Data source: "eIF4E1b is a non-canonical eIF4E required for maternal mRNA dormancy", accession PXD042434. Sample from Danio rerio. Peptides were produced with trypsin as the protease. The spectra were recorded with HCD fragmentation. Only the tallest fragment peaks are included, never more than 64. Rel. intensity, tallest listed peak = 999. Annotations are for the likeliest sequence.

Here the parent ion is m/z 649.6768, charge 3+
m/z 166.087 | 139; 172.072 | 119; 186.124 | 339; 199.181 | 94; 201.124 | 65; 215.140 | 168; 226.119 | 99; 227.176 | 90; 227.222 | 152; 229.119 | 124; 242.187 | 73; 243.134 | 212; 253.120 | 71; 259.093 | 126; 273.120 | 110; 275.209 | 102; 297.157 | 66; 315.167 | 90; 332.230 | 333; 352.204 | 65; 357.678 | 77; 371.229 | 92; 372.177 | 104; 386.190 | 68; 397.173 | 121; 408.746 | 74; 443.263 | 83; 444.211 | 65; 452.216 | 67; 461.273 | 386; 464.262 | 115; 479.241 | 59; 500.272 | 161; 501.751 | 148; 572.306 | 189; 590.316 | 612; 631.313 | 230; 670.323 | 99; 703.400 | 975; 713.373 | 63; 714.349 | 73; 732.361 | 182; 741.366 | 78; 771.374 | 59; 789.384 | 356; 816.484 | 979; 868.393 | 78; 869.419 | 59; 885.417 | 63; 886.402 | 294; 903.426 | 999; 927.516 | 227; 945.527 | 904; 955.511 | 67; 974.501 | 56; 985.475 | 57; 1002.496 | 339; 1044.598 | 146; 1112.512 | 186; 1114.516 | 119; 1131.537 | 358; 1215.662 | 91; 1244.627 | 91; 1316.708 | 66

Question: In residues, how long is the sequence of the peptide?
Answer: Length: 17 residues.

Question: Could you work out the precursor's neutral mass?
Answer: That works out to 1946.009 Da: (m/z − 1.00728) × 3.

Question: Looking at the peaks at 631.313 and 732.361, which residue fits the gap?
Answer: The step is 101.048; threonine (T) has residue mass 101.048 and matches it.

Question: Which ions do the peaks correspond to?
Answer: y2 +KK (275.209); y3 +G (332.230); y4 +E (461.273); y5 +E (590.316); y6 +L (703.400); y6++ (352.204); y7 +L (816.484); y7++ (408.746); y8 +E (945.527); y9 +V (1044.598); y11 +GN (1215.662); y12 +T (1316.708); b2 +KL (242.187); b3 +E (371.229); b4 +E (500.272); b5 +M (631.313); b6 +T (732.361); b7 +G (789.384); b8 +N (903.426); b8++ (452.216); b9 +V (1002.496); b9++ (501.751); b10 +E (1131.537); b11 +L (1244.627); y4-H2O (443.263); y5-H2O (572.306); y8-H2O (927.516); y8-H2O++ (464.262); b6-H2O (714.349); b6-H2O++ (357.678); b7-H2O (771.374); b7-H2O++ (386.190); b8-H2O (885.417); b8-NH3 (886.402); b9-NH3 (985.475); b10-NH3 (1114.516); a9 (974.501); int GN (172.072); int GK (186.124); int LL-CO (199.181); int VE-CO (201.124); int LE-CO (215.140); int LL (227.176); int VE (229.119); int LE (243.134); int EE (259.093); int TGN (273.120); int EGK-H2O (297.157); int EGK (315.167); int LEE (372.177); int EEGK (444.211)

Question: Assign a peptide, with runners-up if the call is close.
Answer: KLEEMTGNVELLEEGKK
Reliability: confident

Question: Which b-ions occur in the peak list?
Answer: b2, b3, b4, b5, b6, b7, b8, b9, b10 and b11.

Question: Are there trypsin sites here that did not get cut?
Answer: The sequence shows 2: after K1 and K16.

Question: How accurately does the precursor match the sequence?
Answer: From the calculated m/z, 649.6750, an error of +2.8 ppm follows.

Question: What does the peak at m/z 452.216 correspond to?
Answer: That's b8++ at m/z 452.216, in other words the first 8 residues (KLEEMTGN), charge 2+.